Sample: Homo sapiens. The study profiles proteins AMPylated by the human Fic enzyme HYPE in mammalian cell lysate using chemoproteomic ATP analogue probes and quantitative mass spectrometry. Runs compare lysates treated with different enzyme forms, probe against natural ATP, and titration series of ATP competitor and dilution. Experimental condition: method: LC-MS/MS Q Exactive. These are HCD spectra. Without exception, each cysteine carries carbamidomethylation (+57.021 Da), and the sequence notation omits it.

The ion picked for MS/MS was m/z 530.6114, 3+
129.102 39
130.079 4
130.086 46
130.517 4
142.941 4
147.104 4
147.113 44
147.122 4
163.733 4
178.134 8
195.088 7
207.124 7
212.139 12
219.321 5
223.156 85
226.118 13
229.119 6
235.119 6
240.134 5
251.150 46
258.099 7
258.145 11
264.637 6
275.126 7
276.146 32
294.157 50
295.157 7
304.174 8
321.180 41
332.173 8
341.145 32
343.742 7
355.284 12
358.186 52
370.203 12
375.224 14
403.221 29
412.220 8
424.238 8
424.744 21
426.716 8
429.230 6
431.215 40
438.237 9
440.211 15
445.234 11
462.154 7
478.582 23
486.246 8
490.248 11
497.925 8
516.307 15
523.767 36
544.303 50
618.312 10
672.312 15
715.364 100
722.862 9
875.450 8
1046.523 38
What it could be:
1. VGHHIPPHPQDVEK (prob. 99%)
Modifications: none; Chemical formula: C71H108N22O20; Calculated mass: 1588.8110 Da; Matched intensity: 84%; From protein: Protein adenylyltransferase FICD (FICD, Q9BVA6); Observed mass: 1588.812 Da
Fragment matches:
715.364: y6
223.156: int(HI-28)
358.186: y6^2
544.303: b5
294.157: b3
130.086: y1-17
251.150: int(HI)
147.113: y1
321.180: b6^2
431.215: b4
129.102: a2
1046.523: y9
523.767: y9^2
276.146: b3-18
341.145: int(PQD)
403.221: a4
478.582: y12^3
672.312: int(PPHPQD)
516.307: a5
440.211: int(PQDV)
375.224: y3
226.118: int(PQ)
445.234: int(GHHI)
258.145: y2-18
490.248: y4
618.312: y5
438.237: b8^2
875.450: b8
332.173: int(PPH)
426.716: y7^2
195.088: int(GH)
275.126: int(HH)
207.124: int(PH-28)
429.230: b8-18^2
235.119: int(PH)
229.119: int(VE)